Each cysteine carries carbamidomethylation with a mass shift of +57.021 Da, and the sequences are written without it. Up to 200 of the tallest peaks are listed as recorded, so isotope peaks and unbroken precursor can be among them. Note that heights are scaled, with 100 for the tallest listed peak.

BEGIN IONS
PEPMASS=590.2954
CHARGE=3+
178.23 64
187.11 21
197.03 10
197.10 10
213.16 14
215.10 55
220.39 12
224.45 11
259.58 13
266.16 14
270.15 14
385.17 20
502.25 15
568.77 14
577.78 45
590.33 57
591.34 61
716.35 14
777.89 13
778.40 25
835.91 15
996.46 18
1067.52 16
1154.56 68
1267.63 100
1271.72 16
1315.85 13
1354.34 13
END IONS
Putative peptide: VDSTVLSAGGDHKPEEK (prob. 0.90)
PTMs: none | Mass error: +0.3 ppm | Matched intensity: 53% | Protein match: E3 SUMO-protein ligase RanBP2-like (LOC113492734, A0A7E5VD10) | Residues: 2464-2480 | Precursor neutral mass: 1767.864 Da | Order not fixed by the main ion series: V1-D2, S3-V5, G9-K13, P14-K17
Fragment ions: 187.11 a2 | 213.16 int(VL) | 215.10 b2 | 385.17 b4-H2O | 502.25 b5 | 568.77 y11-H2O++ | 577.78 y11++ | 777.89 y15++ | 996.46 y9 | 1067.52 y10 | 1154.56 y11 | 1267.63 b13

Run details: The study's record names Spodoptera frugiperda and Trichoplusia ni. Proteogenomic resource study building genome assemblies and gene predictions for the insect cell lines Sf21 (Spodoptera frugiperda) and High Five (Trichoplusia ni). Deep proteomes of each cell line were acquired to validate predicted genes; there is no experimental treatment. Recorded for this sample: strain: High Five; material: cells; extract: tryptic peptides, high pH reversed-phase prefractionated; method: MaxQuant Andromeda peak list, HCD FTMS. Enzyme used for proteolysis: trypsin. Fragment peaks have been charge-reduced to 1+ wherever their charge could be determined.